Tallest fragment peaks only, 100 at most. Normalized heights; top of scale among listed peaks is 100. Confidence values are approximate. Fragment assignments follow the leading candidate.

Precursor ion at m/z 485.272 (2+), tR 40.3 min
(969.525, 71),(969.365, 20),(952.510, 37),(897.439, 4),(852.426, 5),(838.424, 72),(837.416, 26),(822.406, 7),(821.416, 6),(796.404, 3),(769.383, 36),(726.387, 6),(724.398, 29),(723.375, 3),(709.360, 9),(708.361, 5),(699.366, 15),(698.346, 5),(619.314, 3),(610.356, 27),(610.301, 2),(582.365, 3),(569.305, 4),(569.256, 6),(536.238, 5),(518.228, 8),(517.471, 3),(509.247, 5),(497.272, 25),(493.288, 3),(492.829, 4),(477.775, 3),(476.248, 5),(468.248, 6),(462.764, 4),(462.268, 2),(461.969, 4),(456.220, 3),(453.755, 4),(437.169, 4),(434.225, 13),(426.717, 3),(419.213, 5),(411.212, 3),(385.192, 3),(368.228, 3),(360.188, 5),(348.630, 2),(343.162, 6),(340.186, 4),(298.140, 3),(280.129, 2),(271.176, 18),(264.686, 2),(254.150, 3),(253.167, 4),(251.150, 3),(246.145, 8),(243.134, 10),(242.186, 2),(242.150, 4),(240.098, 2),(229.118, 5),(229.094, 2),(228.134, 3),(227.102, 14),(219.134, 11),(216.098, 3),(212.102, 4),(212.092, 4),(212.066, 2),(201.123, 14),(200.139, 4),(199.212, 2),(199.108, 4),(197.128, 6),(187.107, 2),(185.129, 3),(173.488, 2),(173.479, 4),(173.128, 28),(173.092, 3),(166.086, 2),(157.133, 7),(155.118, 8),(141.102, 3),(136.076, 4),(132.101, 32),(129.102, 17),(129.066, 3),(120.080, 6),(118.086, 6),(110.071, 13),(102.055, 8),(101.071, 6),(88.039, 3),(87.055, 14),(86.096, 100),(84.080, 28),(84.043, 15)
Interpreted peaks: imm K-NH3 at 84.08; imm L/I at 86.10; imm N at 87.06; imm E at 102.06; y1 at 132.10; b2 at 200.14; y2-H2O at 228.13; y2-NH3 at 229.12; y2 at 246.15; b3-H2O at 253.17; b3-NH3 at 254.15; b3 at 271.18; int. APE-H2O at 280.13; int. APE at 298.14; int. PEI at 340.19; y3-NH3 at 343.16; y3 at 360.19; b4 at 368.23; b8-NH3²⁺ at 411.21; b5 at 497.27; b6 at 610.36; y6 at 699.37; b7 at 724.40; b8-NH3 at 821.42
Proposed sequence: KAAPEINNL
Reliability: 99%
Alternative assignments: none in contention
Modified residues: none
Elemental formula: C42H72N12O14
Monoisotopic mass: 968.5291 Da
Intensity explained: 36%
Bond coverage: 7 of 8
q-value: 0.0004
Residues whose order the peaks leave open: K1-A2

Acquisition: Sample species: Homo sapiens. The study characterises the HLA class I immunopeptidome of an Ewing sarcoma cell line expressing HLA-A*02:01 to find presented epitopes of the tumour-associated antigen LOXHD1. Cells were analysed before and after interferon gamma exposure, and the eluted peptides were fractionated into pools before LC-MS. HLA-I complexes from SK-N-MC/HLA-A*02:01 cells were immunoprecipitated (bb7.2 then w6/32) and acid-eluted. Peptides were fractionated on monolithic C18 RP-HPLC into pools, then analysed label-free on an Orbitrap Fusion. Sample conditions: run type: fraction series; strain: SK-N-MC expressing HLA-A*02:01; material: cells; health: Ewing sarcoma; treatment: untreated; extract: HLA class I peptides (bb7.2 immunoprecipitation); fraction: 5. The peptides went into the measurement without being digested by a protease. Measurements were performed with Orbitrap Fusion as the instrument.